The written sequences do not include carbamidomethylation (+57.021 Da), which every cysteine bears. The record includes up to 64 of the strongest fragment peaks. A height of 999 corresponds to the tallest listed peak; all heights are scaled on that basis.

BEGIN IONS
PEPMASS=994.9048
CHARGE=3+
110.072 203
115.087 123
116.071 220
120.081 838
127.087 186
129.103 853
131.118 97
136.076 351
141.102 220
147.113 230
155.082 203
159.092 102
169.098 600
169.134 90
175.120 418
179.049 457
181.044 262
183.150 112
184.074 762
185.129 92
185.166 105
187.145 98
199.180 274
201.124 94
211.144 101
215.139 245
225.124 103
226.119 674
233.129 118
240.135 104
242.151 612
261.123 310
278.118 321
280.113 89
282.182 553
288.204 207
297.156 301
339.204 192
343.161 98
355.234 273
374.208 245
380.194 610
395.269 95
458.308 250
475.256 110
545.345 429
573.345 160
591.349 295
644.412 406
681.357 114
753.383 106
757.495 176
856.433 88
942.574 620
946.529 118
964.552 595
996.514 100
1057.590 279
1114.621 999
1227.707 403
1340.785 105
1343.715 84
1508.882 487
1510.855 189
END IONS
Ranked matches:
- KTLFTPYLPQATLPALLGN[Deamidated]GQLVSGILR (secure)
Modifications: deamidation on N19 | Elemental formula: C139H228N34O38 | Precursor error: -0.9 ppm | Explained intensity: 49% | Backbone bonds with an ion: 14 of 27 | Protein's organism: Neurospora crassa | Stretches of unproven order: K1-T5, P6-L8, P9-L13, P14-A15, G20-Q21, G25-I26
Interpreted peaks:
- y(1), 175.120
- y(2), 288.204
- y(4), 458.308
- y(5), 545.345
- y(6), 644.412
- y(7), 757.495
- y(9), 942.574
- y(10), 1057.590
- y(11), 1114.621
- y(12), 1227.707
- y(13), 1340.785
- y(15), 1508.882
- b(5), 591.349
- b(8), 964.552
- b(5)-H2O, 573.345
- b(8)-H2O, 946.529
- int. LPA, 282.182
- int. PQA, 297.156
- int. LPQ, 339.204
- int. LGN[Deamidated]G, 343.161
- int. ALLG, 355.234
- int. PYL, 374.208
- int. LPAL, 395.269
- int. TPYL, 475.256
- imm F, 120.081
- imm Y, 136.076

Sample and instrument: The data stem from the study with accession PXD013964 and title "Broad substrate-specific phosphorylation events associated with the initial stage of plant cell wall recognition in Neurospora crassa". In terms of species, the sample is from Neurospora crassa. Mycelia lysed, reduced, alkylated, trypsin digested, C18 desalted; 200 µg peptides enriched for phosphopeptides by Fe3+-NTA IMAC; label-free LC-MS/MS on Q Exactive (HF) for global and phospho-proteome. Sample conditions: strain: FGSC 2489; genotype: wild type; medium: Vogel's salts, pre-grown on 2% sucrose; treatment: cellobiose; dose: 0.5%; time: 2 minute. The proteins had been digested by trypsin.